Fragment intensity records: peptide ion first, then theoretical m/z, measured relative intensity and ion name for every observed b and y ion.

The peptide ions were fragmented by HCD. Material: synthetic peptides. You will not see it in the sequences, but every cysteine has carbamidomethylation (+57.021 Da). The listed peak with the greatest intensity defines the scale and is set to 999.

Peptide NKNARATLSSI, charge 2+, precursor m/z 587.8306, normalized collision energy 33
132.10	240	y1
219.13	490	y2
243.15	170	b2
306.17	130	y3
357.19	60	b3
378.71	60	b7(2+)
419.25	40	y4
435.25	120	b8(2+)
478.77	170	b9(2+)
522.28	240	b10(2+)
530.81	170	y10(2+)
584.33	40	b5
655.36	40	b6
747.44	90	y7
756.41	120	b7
818.47	340	y8
869.50	290	b8
932.52	999	y9
956.53	200	b9
1043.56	100	b10
1060.61	20	y10

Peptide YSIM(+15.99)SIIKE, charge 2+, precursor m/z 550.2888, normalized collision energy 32
148.06	250	y1
251.10	460	b2
276.16	999	y2
364.19	100	b3
389.24	340	y3
425.24	210	y7(2+)
502.32	90	y4
511.22	130	b4
589.36	509	y5
711.34	70	b6
736.39	739	y6
849.48	599	y7
936.51	809	y8

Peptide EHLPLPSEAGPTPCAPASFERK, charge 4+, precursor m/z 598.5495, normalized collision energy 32
147.11	30	y1
239.13	10	b4(2+)
267.11	150	b2
303.21	40	y2
333.68	30	y5(2+)
344.19	30	b6(2+)
380.19	350	b3
387.71	20	b7(2+)
388.19	60	y10(3+)
417.73	120	y7(2+)
421.88	20	y11(3+)
432.26	10	y3
452.23	50	b8(2+)
453.25	10	y8(2+)
454.23	50	y12(3+)
477.25	40	b4
487.75	30	b9(2+)
516.26	10	b10(2+)
533.26	50	y9(2+)
579.32	30	y4
581.79	999	y10(2+)
590.33	460	b5
615.31	10	b12(2+)
632.31	100	y11(2+)
666.36	90	y5
680.84	140	y12(2+)
687.38	20	b6
709.35	240	y13(2+)
737.39	50	y6
744.87	120	y14(2+)
774.41	50	b7
809.39	20	y15(2+)
834.45	490	y7
852.90	40	y16(2+)
903.46	110	b8
905.48	190	y8
974.49	20	b9
1031.52	30	b10
1065.51	80	y9
1162.57	260	y10
1263.61	20	y11

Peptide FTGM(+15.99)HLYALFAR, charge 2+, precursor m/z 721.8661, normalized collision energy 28
175.12	150	y1
246.16	110	y2
249.12	90	b2
306.14	80	b3
393.22	240	y3
453.18	130	b4
495.78	300	y8(2+)
506.31	170	y4
569.30	130	y9(2+)
577.35	360	y5
590.24	150	b5
597.81	579	y10(2+)
648.33	450	y11(2+)
703.32	270	b6
740.41	999	y6
853.49	609	y7
866.39	80	b7
937.42	60	b8
990.55	529	y8
1050.51	90	b9
1194.61	90	y10
1197.58	20	b10
1268.61	30	b11

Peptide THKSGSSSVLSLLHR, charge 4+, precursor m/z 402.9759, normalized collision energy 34
156.59	120	y2(2+)
175.12	609	y1
213.13	90	y3(2+)
239.11	260	b2
269.68	60	y4(2+)
299.65	20	b6(2+)
312.18	689	y2
343.17	30	b7(2+)
367.21	30	b3
369.73	100	y6(2+)
386.68	140	b8(2+)
425.26	999	y3
436.22	140	b9(2+)
454.24	30	b4
492.76	50	b10(2+)
511.26	40	b5
538.35	370	y4
598.29	50	b6
625.38	919	y5
685.33	40	b7
738.46	310	y6
772.36	150	b8
837.53	10	y7
871.43	120	b9

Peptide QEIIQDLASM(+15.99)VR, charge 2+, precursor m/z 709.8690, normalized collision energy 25
175.12	104	y1
258.11	541	b2
274.19	83	y2
371.19	603	b3
421.22	83	y3
468.23	83	y8(2+)
484.28	208	b4
508.25	437	y4
524.78	125	y9(2+)
579.29	541	y5
581.32	42	y10(2+)
612.34	62	b5
692.38	375	y6
727.36	62	b6
807.40	770	y7
840.45	42	b7
911.48	42	b8
935.46	999	y8
1048.55	603	y9
1161.63	312	y10

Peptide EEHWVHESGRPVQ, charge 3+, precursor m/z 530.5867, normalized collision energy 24
147.08	342	y1
259.09	151	b2
343.20	68	y3
396.15	178	b3
409.68	370	b6(2+)
455.23	397	y8(2+)
474.20	493	b7(2+)
504.76	383	y9(2+)
517.72	68	b8(2+)
556.32	219	y5
582.23	82	b4
597.80	999	y10(2+)
643.35	807	y6
666.33	986	y11(2+)
681.30	123	b5
722.34	246	b12(2+)
730.86	41	y12(2+)
772.39	643	y7
818.36	82	b6
909.45	55	y8

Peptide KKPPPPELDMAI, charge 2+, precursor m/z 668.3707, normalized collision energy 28
132.10	143	y1
203.14	245	y2
257.20	265	b2
334.18	82	y3
354.25	61	b3
451.30	41	b4
501.78	387	b9(2+)
548.36	41	b5
567.30	408	b10(2+)
602.82	999	b11(2+)
774.45	41	b7
788.39	41	y7
885.44	163	y8
887.53	61	b8
982.49	102	y9
1002.56	184	b9
1079.54	408	y10
1133.60	143	b10
1204.64	82	b11
1207.64	41	y11

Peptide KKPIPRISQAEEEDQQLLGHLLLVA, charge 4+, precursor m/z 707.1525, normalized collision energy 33
129.10	999	b2(2+)
189.12	480	y2
257.20	569	b2
467.33	50	b4
560.35	90	b10(2+)
624.87	130	b11(2+)
626.66	80	b16(3+)
664.36	100	b17(3+)
689.40	220	b12(2+)
753.92	150	b13(2+)
766.74	659	b20(3+)
804.44	679	b21(3+)
811.43	280	b14(2+)
842.13	579	b22(3+)
875.46	190	b15(2+)
879.83	150	b23(3+)
939.49	200	b16(2+)
996.03	130	b17(2+)
1052.57	80	b18(2+)
1081.08	190	b19(2+)

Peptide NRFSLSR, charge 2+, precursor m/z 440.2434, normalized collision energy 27
175.12	999	y1
262.15	160	y2
271.15	300	b2
305.17	10	y5(2+)
353.19	30	b6(2+)
375.24	100	y3
383.22	110	y6(2+)
418.22	60	b3
462.27	500	y4
505.25	200	b4
609.34	959	y5
618.34	470	b5
705.37	529	b6